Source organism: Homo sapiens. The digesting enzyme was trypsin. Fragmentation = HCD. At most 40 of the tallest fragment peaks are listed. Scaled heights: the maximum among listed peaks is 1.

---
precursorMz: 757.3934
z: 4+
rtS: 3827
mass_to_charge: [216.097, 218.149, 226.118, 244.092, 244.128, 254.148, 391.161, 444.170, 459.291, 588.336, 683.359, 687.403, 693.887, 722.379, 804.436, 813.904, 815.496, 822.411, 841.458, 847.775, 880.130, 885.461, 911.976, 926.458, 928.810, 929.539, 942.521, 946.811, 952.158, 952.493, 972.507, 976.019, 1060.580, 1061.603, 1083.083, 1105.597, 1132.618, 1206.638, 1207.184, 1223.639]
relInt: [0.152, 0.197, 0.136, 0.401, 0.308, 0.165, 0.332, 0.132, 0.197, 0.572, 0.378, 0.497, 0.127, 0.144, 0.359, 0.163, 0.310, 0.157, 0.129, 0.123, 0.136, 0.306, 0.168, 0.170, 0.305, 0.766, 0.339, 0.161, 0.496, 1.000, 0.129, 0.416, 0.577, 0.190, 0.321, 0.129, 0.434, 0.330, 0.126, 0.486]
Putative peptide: TAAENEFVTLKKDVDAAYMNKVELQAK
Confidence: confident
Modified residues: none
Intensity explained: 76%
Bonds covered: 17 of 26
Precursor neutral mass: 3025.544 Da
Order not shown by the fragments: T1-A2, N5-E6, T9-L10, K12-D15, L24-Q25, A26-K27
Peak labels:
218.149 y2
459.291 y4
588.336 y5
687.403 y6
815.496 y7
929.539 y8
1060.580 y9
1223.639 y10
683.359 y12++
911.976 y16++
976.019 y17++
1083.083 y19++
1132.618 y20++
804.436 y21+++
885.461 y23+++
952.158 y25+++
244.128 b3
226.118 b3-H2O
822.411 b15-H2O++
216.097 internal EN-CO
244.092 internal EN
391.161 internal NEF
444.170 internal AENE
952.493 y25+++ isotope